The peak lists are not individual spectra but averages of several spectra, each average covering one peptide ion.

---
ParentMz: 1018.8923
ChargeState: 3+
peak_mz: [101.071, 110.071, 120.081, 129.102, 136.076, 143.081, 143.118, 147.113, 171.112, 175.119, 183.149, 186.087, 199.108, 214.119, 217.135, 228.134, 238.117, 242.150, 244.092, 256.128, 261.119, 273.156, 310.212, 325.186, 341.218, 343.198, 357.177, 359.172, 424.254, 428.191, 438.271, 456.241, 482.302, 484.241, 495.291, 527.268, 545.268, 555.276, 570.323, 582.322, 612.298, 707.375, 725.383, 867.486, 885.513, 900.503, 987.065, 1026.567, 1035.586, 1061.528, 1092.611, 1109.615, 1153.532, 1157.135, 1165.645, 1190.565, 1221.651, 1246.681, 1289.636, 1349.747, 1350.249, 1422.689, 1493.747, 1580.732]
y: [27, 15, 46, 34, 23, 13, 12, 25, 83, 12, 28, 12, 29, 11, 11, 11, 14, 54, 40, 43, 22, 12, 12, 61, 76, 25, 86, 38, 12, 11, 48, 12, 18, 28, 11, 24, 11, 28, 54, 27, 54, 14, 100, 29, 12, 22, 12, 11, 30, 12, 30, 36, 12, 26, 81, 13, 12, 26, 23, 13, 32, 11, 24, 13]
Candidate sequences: {"IGADPTGLPFNSVIALELHGGKPLSPLVNAG": "strong, 90%"}
Explained intensity: 60%
Backbone bonds with an ion: 10 of 30
Protein: Glutaminase 1 (glsA1, P77454)
Species: Escherichia coli
Stretches of unproven order: I1-G2, P5-T6, P9-L18, H19-K22, P23-S25, P26-V28, N29-G31
Ion assignments: 110.071 is imm(H), 120.081 is imm(F), 143.118 is a2+, 171.112 is b2+, 186.087 is internal-NA, 199.108 is internal-PT, 214.119 is internal-VN, 238.117 is internal-PTG-H2O, 242.150 is b3+, 244.092 is y3-NH3+, 256.128 is internal-PTG, 261.119 is y3+, 310.212 is internal-PLV, 357.177 is b4+, 359.172 is internal-PFN, 424.254 is internal-PLVN, 456.241 is y5-NH3+, 495.291 is internal-PLVNA, 545.268 is internal-PFNSV, 555.276 is b6+, 570.323 is y6+, 612.298 is b7+, 707.375 is b8-H2O+, 725.383 is b8+, 867.486 is y9+, 1035.586 is y11-NH3+, 1092.611 is y12-NH3+, 1157.135 is y23-NH3++, 1165.645 is y23++, 1246.681 is y13+, 1349.747 is y27++, 1350.249 is y27++ isotope

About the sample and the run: The sample under study is from Escherichia coli. Fragmentation was carried out by HCD.